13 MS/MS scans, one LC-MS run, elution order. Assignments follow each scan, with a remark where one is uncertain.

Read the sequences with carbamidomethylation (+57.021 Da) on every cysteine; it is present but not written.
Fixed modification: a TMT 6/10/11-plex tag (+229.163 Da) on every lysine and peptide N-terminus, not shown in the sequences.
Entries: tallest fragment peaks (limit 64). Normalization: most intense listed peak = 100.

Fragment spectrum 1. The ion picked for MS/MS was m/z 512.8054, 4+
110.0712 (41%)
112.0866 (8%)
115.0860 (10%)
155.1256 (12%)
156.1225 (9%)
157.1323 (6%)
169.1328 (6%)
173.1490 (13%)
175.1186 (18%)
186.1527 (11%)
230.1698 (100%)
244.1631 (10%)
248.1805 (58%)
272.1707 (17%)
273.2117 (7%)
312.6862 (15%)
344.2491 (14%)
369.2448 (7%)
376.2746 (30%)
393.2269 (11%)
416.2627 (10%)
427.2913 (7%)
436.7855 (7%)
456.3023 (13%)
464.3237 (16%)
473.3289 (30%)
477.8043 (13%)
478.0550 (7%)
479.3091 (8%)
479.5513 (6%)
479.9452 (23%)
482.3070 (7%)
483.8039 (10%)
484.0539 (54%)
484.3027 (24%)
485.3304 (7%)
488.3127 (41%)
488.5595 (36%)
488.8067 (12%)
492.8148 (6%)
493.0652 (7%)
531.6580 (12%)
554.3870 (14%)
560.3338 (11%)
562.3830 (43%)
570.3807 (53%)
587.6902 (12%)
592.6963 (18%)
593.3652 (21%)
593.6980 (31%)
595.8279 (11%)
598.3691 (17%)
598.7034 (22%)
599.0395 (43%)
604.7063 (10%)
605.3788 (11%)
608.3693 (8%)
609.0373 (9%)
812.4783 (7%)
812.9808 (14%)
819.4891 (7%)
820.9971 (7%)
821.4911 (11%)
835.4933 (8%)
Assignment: RESS[Phospho]RPVKPPK
Confidence: toss-up, 55%
Other candidates: RES[Phospho]SRPVKPPK (toss-up, 40%)
The peaks do not settle the modification site.
From protein: Bromodomain-containing protein 4 (BRD4, O60885)
Location: 322-332
Organism: Homo sapiens
Interpreted peaks for the leading candidate: y1 (376.2746), y2 (473.3289), y3 (570.3807), y4++ (464.3237), y6++ (562.3830), y7+++ (427.2913), y2-NH3 (456.3023), precursor-H3PO4++++ (488.3127), internal PVK (554.3870), Imm-R-NH3 (112.0866), intact tag (230.1698), precursor-H3PO4++++ isotope (488.5595), precursor-H3PO4++++ 2nd isotope (488.8067)

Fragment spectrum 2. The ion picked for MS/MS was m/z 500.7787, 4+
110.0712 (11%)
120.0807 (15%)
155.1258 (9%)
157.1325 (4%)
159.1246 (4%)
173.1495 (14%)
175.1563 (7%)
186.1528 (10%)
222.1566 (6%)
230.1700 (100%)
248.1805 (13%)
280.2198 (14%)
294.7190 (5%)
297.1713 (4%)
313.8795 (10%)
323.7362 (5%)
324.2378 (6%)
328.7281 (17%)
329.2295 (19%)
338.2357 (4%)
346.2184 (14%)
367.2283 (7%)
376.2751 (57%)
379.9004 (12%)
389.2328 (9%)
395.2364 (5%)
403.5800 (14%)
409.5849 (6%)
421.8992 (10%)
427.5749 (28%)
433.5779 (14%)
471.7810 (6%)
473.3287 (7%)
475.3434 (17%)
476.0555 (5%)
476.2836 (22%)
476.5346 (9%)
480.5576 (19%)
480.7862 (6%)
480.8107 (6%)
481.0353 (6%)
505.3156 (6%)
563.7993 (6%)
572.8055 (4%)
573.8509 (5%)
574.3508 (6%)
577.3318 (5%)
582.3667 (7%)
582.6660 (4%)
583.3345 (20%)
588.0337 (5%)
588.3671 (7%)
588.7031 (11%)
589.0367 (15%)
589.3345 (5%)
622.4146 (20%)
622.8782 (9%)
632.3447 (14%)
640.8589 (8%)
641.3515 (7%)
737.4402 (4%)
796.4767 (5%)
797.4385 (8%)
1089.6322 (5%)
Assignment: HS[Phospho]RKSEDFVK
Confidence: toss-up, 60%
Other candidates: HSRKS[Phospho]EDFVK (toss-up, 40%)
The peaks do not settle the modification site.
From protein: Ubiquitin carboxyl-terminal hydrolase 42 (USP42, Q9H9J4)
Location: 1243-1252
Organism: Homo sapiens
Interpreted peaks for the leading candidate: y1 (376.2751), y2 (475.3434), y3 (622.4146), y4 (737.4402), b1 (367.2283), b6++ (632.3447), b6+++ (421.8992), b7-H3PO4++ (640.8589), precursor-H3PO4++++ (476.2836), Imm-H (110.0712), Imm-F (120.0807), intact tag (230.1700), precursor-H3PO4++++ isotope (476.5346)

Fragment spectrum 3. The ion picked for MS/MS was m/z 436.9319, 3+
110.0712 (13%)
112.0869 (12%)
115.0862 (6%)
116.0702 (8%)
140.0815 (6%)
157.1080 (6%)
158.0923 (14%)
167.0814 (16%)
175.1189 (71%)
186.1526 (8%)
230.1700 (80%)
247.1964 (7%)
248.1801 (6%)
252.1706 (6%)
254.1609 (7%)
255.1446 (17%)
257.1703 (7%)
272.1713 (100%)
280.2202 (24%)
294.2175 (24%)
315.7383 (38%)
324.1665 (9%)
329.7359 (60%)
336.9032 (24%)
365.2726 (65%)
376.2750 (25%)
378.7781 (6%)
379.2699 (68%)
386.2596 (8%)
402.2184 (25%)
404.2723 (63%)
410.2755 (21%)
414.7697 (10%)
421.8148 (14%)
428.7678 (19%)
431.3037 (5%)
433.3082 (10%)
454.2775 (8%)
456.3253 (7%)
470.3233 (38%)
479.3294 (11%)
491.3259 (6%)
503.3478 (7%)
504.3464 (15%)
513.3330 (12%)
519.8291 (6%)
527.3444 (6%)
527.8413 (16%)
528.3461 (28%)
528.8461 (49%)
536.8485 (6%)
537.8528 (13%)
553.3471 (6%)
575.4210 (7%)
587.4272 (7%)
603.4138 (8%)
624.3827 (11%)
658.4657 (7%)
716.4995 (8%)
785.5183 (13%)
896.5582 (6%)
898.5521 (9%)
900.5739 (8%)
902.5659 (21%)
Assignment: KAVLS[Phospho]PR
Confidence: near certain, 99%
Other candidates: n/a
Calculated monoisotopic mass: 1307.7732 Da
Backbone bonds with an ion: 5 of 6
Stretches of unproven order: L4-S5
Interpreted peaks: y1 (175.1189), y2 (272.1713), b1 (587.4272), b1++ (294.2175), b2 (658.4657), b2++ (329.7359), b3++ (379.2699), y1-H2O (157.1080), y1-NH3 (158.0923), y2-H2O (254.1609), y2-NH3 (255.1446), y4-H3PO4 (454.2775), y5-H3PO4 (553.3471), y6-H3PO4 (624.3827), b5-H3PO4++ (470.3233), precursor-H3PO4+++ (404.2723), Imm-R-NH3 (112.0869), intact tag (230.1700)

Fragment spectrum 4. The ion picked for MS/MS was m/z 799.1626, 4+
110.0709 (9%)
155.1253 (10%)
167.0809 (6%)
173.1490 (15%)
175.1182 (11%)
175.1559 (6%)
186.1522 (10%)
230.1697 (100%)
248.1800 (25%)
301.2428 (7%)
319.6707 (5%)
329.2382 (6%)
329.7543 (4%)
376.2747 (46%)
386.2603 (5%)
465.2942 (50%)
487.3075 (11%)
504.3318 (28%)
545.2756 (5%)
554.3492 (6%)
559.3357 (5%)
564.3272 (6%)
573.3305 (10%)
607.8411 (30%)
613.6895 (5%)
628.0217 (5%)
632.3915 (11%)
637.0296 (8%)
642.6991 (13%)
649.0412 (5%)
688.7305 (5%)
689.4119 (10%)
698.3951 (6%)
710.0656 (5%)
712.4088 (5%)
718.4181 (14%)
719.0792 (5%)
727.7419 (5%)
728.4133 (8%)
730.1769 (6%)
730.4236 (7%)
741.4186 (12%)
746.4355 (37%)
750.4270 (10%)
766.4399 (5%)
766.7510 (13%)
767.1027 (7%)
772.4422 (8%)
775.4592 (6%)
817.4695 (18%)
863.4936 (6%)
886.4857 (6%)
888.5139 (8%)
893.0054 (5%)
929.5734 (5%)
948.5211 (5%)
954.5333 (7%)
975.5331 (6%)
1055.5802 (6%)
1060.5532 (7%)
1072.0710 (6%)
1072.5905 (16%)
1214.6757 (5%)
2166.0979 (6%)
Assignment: VKQDSES[Phospho]PKSTS[Phospho]PSAAGGQQK
Confidence: toss-up, 55%
Other candidates: VKQDSES[Phospho]PKS[Phospho]TSPSAAGGQQK (long shot, 20%); VKQDSES[Phospho]PKST[Phospho]SPSAAGGQQK (long shot, 10%); VKQDS[Phospho]ESPKSTS[Phospho]PSAAGGQQK (long shot, 10%)
The peaks do not settle the modification site.
From protein: Zinc finger protein 800 (ZNF800, Q2TB10)
Location: 451-471
Organism: Homo sapiens
Interpreted peaks for the leading candidate: y1 (376.2747), y2 (504.3318), y3 (632.3915), y4 (689.4119), y5 (746.4355), y6 (817.4695), y7 (888.5139), y8 (975.5331), y9 (1072.5905), b1 (329.2382), b4 (929.5734), b4++ (465.2942), b6++ (573.3305), y2-NH3 (487.3075), b6-H2O++ (564.3272), b7-H3PO4 (1214.6757), b7-H3PO4++ (607.8411), a1 (301.2428), intact tag (230.1697)

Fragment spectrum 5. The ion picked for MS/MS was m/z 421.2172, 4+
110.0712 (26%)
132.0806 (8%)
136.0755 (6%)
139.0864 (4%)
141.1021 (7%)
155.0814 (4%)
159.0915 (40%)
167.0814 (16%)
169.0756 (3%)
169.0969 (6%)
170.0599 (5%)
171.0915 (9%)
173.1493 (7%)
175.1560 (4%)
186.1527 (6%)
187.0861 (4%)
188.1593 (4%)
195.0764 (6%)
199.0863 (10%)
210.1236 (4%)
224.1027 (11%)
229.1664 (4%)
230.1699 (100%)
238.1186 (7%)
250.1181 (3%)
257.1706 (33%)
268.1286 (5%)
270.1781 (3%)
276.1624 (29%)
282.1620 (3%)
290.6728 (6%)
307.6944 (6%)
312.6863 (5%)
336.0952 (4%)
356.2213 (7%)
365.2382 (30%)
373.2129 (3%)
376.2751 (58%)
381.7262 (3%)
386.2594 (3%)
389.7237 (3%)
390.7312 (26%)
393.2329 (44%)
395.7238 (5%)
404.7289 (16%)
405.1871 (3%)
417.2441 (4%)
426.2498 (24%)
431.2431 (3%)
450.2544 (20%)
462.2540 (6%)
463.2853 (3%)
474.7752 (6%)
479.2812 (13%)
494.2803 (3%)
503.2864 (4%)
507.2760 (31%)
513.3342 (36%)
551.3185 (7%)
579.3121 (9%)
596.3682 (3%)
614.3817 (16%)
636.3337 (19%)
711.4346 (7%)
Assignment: YWGPAS[Phospho]PTHK
Confidence: near certain, 98%
Other candidates: n/a
Calculated monoisotopic mass: 1680.8431 Da
Backbone bonds with an ion: 7 of 9
From protein: Epidermal growth factor receptor kinase substrate 8-like protein 2 (EPS8L2, Q9H6S3)
Location: 565-574
Organism: Homo sapiens
Stretches of unproven order: P4-S6
Interpreted peaks: y1 (376.2751), y2 (513.3342), y2++ (257.1706), y3 (614.3817), y3++ (307.6944), y4 (711.4346), y4++ (356.2213), b1 (393.2329), b2 (579.3121), b3 (636.3337), y3-H2O (596.3682), y5-H3PO4++ (390.7312), y6-H3PO4++ (426.2498), y7-H3PO4++ (474.7752), y8-H3PO4++ (503.2864), a1 (365.2382), a2 (551.3185), internal PA-CO (141.1021), internal GP (155.0814), internal PA (169.0969), internal PAS[Phospho] (336.0952), Imm-H (110.0712), Imm-Y (136.0755), Imm-W (159.0915), intact tag (230.1699)

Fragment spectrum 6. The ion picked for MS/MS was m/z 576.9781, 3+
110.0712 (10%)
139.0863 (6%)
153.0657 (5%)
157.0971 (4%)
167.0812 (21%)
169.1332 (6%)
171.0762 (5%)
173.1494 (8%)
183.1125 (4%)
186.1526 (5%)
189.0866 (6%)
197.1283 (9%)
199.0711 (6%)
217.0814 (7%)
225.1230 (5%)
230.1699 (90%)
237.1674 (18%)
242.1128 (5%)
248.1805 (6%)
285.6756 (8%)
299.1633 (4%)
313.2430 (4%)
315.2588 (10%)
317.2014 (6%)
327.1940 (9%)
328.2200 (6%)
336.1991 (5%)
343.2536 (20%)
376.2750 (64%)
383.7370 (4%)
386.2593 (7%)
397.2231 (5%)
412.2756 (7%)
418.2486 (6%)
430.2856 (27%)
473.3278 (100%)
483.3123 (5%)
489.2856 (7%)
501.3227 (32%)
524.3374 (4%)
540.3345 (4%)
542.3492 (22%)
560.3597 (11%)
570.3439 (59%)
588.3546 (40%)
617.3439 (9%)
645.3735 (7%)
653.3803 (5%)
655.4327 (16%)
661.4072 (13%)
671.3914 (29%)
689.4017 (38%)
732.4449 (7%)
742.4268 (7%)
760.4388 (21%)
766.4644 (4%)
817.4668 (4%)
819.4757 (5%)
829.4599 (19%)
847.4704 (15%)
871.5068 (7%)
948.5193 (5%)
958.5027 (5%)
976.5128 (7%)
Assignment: LSASTASELS[Phospho]PK
Confidence: near certain, 99%
Other candidates: n/a
Calculated monoisotopic mass: 1727.9112 Da
Backbone bonds with an ion: 10 of 11
From protein: MAP7 domain-containing protein 1 (MAP7D1, Q3KQU3)
Location: 451-462
Organism: Homo sapiens
Stretches of unproven order: L9-S10
Interpreted peaks: y1 (376.2750), y2 (473.3278), y2++ (237.1674), b1 (343.2536), b2 (430.2856), b3 (501.3227), b4 (588.3546), b5 (689.4017), b6 (760.4388), b7 (847.4704), b8 (976.5128), y3-H3PO4 (542.3492), y4-H3PO4 (655.4327), y4-H3PO4++ (328.2200), y6-H3PO4 (871.5068), b2-H2O (412.2756), b3-H2O (483.3123), b4-H2O (570.3439), b5-H2O (671.3914), b6-H2O (742.4268), b7-H2O (829.4599), b8-H2O (958.5027), a1 (315.2588), a4 (560.3597), a5 (661.4072), a6 (732.4449), a7 (819.4757), a8 (948.5193), internal ST-H2O (171.0762), internal ST (189.0866), internal SE-H2O (199.0711), internal SE (217.0814), intact tag (230.1699)

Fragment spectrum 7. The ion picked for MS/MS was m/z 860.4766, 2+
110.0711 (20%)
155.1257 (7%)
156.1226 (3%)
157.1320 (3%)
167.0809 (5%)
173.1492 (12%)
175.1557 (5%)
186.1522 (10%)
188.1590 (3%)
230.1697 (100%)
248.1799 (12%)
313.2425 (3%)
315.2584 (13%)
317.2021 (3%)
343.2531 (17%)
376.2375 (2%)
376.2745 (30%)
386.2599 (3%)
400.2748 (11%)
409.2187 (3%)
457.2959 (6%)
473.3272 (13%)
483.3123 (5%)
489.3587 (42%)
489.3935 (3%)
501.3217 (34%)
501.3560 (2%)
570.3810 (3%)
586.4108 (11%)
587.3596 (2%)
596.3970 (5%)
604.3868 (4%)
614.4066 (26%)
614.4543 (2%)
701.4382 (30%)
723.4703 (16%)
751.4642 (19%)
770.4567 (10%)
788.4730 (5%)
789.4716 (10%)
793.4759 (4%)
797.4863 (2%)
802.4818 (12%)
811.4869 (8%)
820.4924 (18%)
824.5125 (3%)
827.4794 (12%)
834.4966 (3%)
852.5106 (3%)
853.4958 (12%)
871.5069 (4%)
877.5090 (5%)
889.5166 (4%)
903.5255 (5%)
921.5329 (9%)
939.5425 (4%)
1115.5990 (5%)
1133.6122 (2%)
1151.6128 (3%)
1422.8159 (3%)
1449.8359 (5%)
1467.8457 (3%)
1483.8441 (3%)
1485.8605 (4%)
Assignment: IGTLHTS[Phospho]PDLK
Confidence: very likely, 95%
Other candidates: n/a
Calculated monoisotopic mass: 1718.9374 Da
Backbone bonds with an ion: 10 of 10
From protein: BLOC-2 complex member HPS5 (HPS5, Q9UPZ3)
Location: 557-567
Organism: Homo sapiens
Stretches of unproven order: none
Interpreted peaks: y1 (376.2745), y2 (489.3587), y3 (604.3868), y4 (701.4382), b1 (343.2531), b2 (400.2748), b3 (501.3217), b4 (614.4066), b5 (751.4642), b5++ (376.2375), b6 (852.5106), y3-NH3 (587.3596), y5-H3PO4 (770.4567), y6-H3PO4 (871.5069), b3-H2O (483.3123), b4-H2O (596.3970), b6-H2O (834.4966), b7-H3PO4 (921.5329), b9-H3PO4 (1133.6122), a1 (315.2584), a3 (473.3272), a4 (586.4108), a5 (723.4703), a6 (824.5125), precursor-H3PO4++ (811.4869), internal GTLH (409.2187), Imm-H (110.0711), intact tag (230.1697)

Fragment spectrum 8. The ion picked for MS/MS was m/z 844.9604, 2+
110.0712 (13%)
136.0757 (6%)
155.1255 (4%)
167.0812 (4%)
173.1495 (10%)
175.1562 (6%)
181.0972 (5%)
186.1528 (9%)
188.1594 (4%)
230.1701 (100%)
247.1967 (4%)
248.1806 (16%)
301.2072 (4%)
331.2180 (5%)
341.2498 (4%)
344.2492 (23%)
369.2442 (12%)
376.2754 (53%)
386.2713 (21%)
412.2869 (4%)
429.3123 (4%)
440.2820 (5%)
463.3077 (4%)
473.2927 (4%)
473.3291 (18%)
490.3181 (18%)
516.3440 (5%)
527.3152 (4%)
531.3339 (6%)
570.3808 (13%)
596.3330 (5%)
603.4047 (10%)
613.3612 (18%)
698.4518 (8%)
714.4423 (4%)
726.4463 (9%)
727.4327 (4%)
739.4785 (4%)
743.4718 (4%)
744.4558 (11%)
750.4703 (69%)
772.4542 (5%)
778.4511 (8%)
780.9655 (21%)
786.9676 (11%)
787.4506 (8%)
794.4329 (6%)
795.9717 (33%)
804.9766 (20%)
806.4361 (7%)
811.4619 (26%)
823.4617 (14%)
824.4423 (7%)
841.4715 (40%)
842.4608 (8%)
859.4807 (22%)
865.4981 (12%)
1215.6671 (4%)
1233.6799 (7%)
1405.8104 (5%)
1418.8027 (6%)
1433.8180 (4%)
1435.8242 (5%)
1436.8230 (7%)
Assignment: RASLS[Phospho]DIGFGK
Confidence: likely, 80%
Other candidates: n/a
Interpreted peaks: y1 (376.2754), y5 (750.4703), y6 (865.4981), b1 (386.2713), b2-NH3 (440.2820), b3-NH3 (527.3152), b5-H3PO4 (726.4463), b6-H3PO4 (841.4715), b10-H3PO4 (1215.6671), a2 (429.3123), a3 (516.3440), precursor-H3PO4++ (795.9717), intact tag (230.1701)

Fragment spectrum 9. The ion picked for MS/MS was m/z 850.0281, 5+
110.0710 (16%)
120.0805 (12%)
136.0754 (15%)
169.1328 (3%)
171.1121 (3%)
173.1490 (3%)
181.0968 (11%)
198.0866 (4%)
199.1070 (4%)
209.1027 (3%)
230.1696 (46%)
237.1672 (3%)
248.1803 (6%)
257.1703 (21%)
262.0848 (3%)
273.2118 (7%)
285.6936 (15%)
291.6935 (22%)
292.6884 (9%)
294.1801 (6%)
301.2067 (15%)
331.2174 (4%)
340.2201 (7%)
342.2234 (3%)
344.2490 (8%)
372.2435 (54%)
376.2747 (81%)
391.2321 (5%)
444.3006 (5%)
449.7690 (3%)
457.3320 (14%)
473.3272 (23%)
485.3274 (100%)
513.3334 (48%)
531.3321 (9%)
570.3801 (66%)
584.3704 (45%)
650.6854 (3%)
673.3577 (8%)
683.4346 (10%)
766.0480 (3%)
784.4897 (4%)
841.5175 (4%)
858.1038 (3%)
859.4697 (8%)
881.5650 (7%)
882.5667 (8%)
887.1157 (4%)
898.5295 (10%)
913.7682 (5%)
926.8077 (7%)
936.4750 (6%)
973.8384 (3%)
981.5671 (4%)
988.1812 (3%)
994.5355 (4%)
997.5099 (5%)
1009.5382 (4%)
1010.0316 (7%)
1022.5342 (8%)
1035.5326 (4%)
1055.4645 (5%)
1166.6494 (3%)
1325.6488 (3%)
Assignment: AAIPPPVYEEQDRPRS[Phospho]PTGPSNSFLANM[Oxidation]GGTVAHK
Confidence: likely, 65%
Other candidates: AAIPPPVY[Phospho]EEQDRPRSPTGPSNSFLANM[Oxidation]GGTVAHK (long shot, 5%); AAIPPPVYEEQDRPRSPTGPSNS[Phospho]FLANM[Oxidation]GGTVAHK (long shot, 5%); AAIPPPVYEEQDRPRSPTGPS[Phospho]NSFLANM[Oxidation]GGTVAHK (long shot, 5%)
The peaks do not settle the modification site.
From protein: Splicing factor 45 (RBM17, Q96I25)
Location: 207-241
Organism: Homo sapiens
Interpreted peaks for the leading candidate: y1 (376.2747), y2 (513.3334), y2++ (257.1703), y3 (584.3704), y3++ (292.6884), y4 (683.4346), y4++ (342.2234), y5 (784.4897), y7 (898.5295), y7++ (449.7690), b1 (301.2067), b2 (372.2435), b3 (485.3274), y8-CH4SO (981.5671), y10-CH4SO (1166.6494), b16-H3PO4++ (1009.5382), a1 (273.2118), a2 (344.2490), a3 (457.3320), internal VA (171.1121), internal PT-H2O (181.0968), internal PT (199.1070), internal AH (209.1027), internal NM[Oxidation] (262.0848), internal PPV (294.1801), internal PPPV (391.2321), Imm-H (110.0710), Imm-F (120.0805), Imm-Y (136.0754), intact tag (230.1696), b16-H3PO4++ isotope (1010.0316)

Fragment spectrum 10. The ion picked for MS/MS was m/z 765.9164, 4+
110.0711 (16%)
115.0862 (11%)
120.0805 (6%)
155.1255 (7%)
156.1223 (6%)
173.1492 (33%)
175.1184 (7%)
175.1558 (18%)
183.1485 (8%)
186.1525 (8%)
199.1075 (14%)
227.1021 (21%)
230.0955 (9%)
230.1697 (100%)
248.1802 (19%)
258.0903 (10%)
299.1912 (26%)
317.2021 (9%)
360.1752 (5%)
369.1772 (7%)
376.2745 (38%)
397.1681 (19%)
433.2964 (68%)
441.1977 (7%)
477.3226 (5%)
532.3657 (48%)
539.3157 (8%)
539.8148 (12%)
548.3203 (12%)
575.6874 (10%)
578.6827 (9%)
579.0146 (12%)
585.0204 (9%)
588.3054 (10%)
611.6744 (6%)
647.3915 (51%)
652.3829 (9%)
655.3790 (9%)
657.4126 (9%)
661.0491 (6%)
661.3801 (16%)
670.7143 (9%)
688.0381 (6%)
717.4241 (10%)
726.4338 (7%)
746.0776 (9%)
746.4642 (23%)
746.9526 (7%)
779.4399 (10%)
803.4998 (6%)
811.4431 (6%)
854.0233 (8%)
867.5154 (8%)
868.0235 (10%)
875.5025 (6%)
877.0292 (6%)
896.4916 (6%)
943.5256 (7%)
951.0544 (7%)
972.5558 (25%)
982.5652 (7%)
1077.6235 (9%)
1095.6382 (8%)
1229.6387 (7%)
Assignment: S[Phospho]PSRPILDGKLEPCPEVDVGK
Confidence: very likely, 95%
Other candidates: n/a
Calculated monoisotopic mass: 3059.6335 Da
Backbone bonds with an ion: 11 of 20
From protein: Oligophrenin-1 (OPHN1, O60890)
Location: 652-672
Organism: Homo sapiens
Stretches of unproven order: P2-R4, P5-D8, G9-E12, P13-C14
Interpreted peaks: y1 (376.2745), y2 (433.2964), y3 (532.3657), y4 (647.3915), y5 (746.4642), y6 (875.5025), y7 (972.5558), y9 (1229.6387), y13++ (943.5256), b1 (397.1681), b4++ (369.1772), b8++ (588.3054), b4-H2O++ (360.1752), b8-H3PO4 (1077.6235), b8-H3PO4++ (539.3157), b12-H3PO4++ (867.5154), internal PEVD (441.1977), internal GKLE (657.4126), intact tag (230.1697), b12-H3PO4++ isotope (868.0235)

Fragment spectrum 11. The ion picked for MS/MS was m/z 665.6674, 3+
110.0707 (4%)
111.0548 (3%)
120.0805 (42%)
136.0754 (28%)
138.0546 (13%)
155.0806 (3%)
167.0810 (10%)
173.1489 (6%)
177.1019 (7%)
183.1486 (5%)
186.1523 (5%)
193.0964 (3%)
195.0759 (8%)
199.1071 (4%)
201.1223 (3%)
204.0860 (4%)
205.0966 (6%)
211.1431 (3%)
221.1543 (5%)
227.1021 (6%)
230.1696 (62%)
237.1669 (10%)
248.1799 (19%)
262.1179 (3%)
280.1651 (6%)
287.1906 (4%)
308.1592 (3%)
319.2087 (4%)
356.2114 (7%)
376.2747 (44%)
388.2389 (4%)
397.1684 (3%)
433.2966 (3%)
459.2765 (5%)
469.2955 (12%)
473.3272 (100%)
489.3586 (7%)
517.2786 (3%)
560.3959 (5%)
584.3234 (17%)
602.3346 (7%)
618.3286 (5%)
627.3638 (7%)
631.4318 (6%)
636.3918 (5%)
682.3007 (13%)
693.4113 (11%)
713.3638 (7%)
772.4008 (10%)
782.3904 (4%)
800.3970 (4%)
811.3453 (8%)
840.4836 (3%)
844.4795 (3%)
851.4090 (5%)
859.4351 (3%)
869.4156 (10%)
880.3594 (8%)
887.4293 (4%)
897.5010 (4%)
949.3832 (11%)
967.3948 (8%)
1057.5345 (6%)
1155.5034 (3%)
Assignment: GS[Phospho]LDESSLGFGYPK
Confidence: near certain, 99%
Other candidates: n/a
Calculated monoisotopic mass: 1993.9804 Da
Backbone bonds with an ion: 9 of 13
From protein: TNF receptor-associated factor 4 (TRAF4, Q9BUZ4)
Location: 425-438
Organism: Homo sapiens
Stretches of unproven order: S2-D4, S6-L8
Interpreted peaks: y1 (376.2747), y2 (473.3272), y2++ (237.1669), y3 (636.3918), y4 (693.4113), y5 (840.4836), y6 (897.5010), b1 (287.1906), b4 (682.3007), b5 (811.3453), b9 (1155.5034), b2-H3PO4 (356.2114), b3-H3PO4 (469.2955), b4-H3PO4 (584.3234), b5-H3PO4 (713.3638), b6-H3PO4 (800.3970), b6-H2O (880.3594), b7-H3PO4 (887.4293), b7-H2O (967.3948), b9-H3PO4 (1057.5345), internal GF-CO (177.1019), internal SL (201.1223), internal GF (205.0966), internal GFG (262.1179), Imm-F (120.0805), Imm-Y (136.0754), intact tag (230.1696)

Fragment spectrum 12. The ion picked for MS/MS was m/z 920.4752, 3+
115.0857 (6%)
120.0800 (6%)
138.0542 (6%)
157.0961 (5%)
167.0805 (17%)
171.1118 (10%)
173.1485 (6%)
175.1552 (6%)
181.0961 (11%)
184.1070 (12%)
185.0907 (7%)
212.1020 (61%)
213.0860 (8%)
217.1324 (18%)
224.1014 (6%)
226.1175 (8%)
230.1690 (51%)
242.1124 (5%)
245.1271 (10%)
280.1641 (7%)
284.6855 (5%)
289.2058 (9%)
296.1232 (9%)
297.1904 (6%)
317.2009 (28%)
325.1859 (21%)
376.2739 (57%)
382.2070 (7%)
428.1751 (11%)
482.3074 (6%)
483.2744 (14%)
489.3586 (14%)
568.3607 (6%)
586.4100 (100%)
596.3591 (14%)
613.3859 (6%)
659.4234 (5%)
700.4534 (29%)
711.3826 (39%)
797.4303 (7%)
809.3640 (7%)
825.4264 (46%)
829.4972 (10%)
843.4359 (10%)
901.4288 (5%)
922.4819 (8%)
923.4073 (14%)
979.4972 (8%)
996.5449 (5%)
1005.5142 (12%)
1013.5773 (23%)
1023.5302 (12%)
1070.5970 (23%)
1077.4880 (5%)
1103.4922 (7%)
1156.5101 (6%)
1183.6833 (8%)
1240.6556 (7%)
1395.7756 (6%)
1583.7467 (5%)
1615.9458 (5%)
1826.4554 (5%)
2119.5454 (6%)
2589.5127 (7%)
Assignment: SPS[Phospho]LDNPTPFPNLGPSENPLK
Confidence: near certain, 98%
Other candidates: n/a
Calculated monoisotopic mass: 2758.3985 Da
Backbone bonds with an ion: 11 of 20
From protein: Interferon regulatory factor 3 (IRF3, Q14653)
Location: 173-193
Organism: Homo sapiens
Stretches of unproven order: P2-D5, P7-N12, P15-S16
Interpreted peaks: y1 (376.2739), y2 (489.3586), y3 (586.4100), y4 (700.4534), y5 (829.4972), y7 (1013.5773), y8 (1070.5970), y9 (1183.6833), b1 (317.2009), b5 (809.3640), b6 (923.4073), y7-NH3 (996.5449), b3-H3PO4 (483.2744), b4-H3PO4 (596.3591), b5-H3PO4 (711.3826), b6-H3PO4 (825.4264), b7-H3PO4 (922.4819), b8-H3PO4 (1023.5302), b8-H2O (1103.4922), a1 (289.2058), internal PS-CO (157.0961), internal PS-H2O (167.0805), internal LG (171.1118), internal NP-CO (184.1070), internal PS (185.0907), internal NP (212.1020), internal PF-CO (217.1324), internal GPS-H2O (224.1014), internal GPS (242.1124), internal PF (245.1271), internal PNL (325.1859), internal PNLG (382.2070), internal DNPT (428.1751), Imm-F (120.0800), intact tag (230.1690)

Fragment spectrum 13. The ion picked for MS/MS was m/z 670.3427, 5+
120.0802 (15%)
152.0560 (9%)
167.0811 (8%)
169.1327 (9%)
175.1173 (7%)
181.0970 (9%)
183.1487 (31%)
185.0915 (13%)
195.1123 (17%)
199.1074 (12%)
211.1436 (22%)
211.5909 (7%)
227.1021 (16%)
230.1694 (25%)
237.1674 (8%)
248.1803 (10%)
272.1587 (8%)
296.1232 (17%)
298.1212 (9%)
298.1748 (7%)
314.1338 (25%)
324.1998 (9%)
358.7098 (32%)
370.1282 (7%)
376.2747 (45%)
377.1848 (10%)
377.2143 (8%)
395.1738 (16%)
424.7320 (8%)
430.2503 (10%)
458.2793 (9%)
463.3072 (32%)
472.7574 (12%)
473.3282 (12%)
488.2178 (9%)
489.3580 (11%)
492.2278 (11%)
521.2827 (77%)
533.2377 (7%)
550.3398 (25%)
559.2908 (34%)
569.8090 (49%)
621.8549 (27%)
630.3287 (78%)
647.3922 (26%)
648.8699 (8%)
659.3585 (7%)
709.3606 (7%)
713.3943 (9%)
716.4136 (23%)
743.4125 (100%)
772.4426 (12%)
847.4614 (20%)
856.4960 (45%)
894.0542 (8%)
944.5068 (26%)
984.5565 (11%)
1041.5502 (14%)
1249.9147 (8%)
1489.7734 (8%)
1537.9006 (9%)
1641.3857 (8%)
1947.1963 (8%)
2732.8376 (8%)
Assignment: EAEALLQSMGLTPESPIVPPPM[Oxidation]S[Phospho]PSSK
Confidence: likely, 80%
Other candidates: EAEALLQSM[Oxidation]GLT[Phospho]PESPIVPPPMSPSSK (long shot, 5%)
The peaks do not settle the modification site.
From protein: Isoform 2B of Cytoplasmic dynein 1 intermediate chain 2 (DYNC1I2, Q13409-2)
Location: 59-85
Organism: Homo sapiens
Interpreted peaks for the leading candidate: y1 (376.2747), y2 (463.3072), y3 (550.3398), y4 (647.3922), y4++ (324.1998), b2 (430.2503), b3 (559.2908), b4 (630.3287), b5 (743.4125), b6 (856.4960), b7 (984.5565), y5-H3PO4 (716.4136), y5-H3PO4++ (358.7098), internal GLT (272.1587), internal PES-H2O (296.1232), internal SPI (298.1748), internal PES (314.1338), intact tag (230.1694)

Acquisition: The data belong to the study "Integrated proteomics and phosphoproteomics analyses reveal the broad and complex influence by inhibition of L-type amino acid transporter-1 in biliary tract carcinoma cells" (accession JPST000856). Sample species: Homo sapiens. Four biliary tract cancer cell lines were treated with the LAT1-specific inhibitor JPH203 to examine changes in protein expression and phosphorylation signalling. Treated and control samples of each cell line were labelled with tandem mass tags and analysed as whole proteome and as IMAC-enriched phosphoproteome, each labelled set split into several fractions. Experimental condition: strain: HuCCT1; material: biliary tract cancer cells; extract: IMAC phosphopeptide enrichment. The protein sample was treated with trypsin for digestion. Instrument = Q Exactive.